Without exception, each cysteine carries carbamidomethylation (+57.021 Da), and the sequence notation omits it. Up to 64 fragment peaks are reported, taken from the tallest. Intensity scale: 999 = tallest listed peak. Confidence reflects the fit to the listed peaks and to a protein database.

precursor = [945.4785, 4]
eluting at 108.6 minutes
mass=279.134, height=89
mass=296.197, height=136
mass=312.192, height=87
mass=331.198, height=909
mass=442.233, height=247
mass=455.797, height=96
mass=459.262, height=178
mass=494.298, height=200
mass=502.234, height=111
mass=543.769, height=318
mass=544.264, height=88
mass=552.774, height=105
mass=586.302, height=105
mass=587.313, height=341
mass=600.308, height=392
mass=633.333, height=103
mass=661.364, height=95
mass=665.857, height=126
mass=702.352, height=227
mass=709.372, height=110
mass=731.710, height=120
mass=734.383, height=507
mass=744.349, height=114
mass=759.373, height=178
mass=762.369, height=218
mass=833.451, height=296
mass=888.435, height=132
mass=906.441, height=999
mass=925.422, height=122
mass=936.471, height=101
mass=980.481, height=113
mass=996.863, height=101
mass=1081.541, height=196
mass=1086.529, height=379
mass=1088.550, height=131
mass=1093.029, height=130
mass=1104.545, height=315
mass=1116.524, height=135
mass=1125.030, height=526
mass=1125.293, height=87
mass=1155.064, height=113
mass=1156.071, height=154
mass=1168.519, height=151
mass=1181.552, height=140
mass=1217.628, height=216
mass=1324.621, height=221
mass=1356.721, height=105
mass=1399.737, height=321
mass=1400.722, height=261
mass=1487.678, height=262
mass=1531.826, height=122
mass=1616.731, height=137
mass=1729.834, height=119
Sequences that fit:
  LGAEM(+15.99)LAGFPTLLSLPFTSSLEYNETM(+15.99)VFQQPSK [strong]
Calculated mass: 3777.8522 Da; Error: +8.7 ppm; Share of listed intensity explained: 65%; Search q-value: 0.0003; Source protein: 5'-3' exoribonuclease 1 (XRN1, P22147); Protein positions: 730-763; Measured neutral mass: 3777.885 Da
Ions assigned:
312.192,internal PTL
331.198,y(3)
442.233,y(4)-NH3
459.262,y(4)
587.313,y(5)
702.352,b(7)
734.383,y(6)
744.349,y(12)^2
759.373,b(8)
833.451,y(7)
888.435,b(9)-H2O
906.441,b(9)
980.481,y(8)
1081.541,y(9)
1086.529,b(11)-H2O
1093.029,y(19)-CH4SO^2
1104.545,b(11)
1116.524,y(19)-NH3^2
1125.030,y(19)^2
1217.628,b(12)
1324.621,y(11)
1399.737,b(14)-H2O
1487.678,y(12)
1616.731,y(13)
1729.834,y(14)

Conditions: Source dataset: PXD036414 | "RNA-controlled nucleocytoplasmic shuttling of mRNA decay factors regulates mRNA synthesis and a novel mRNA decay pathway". Taxon: Saccharomyces cerevisiae. Sample conditions: treatment: anti-FLAG pull-down (bait Xrn1-FLAG); extract: SDS-PAGE in-gel tryptic digest. Protein cleavage by trypsin. Fragmentation was carried out by HCD, with Q Exactive as the instrument.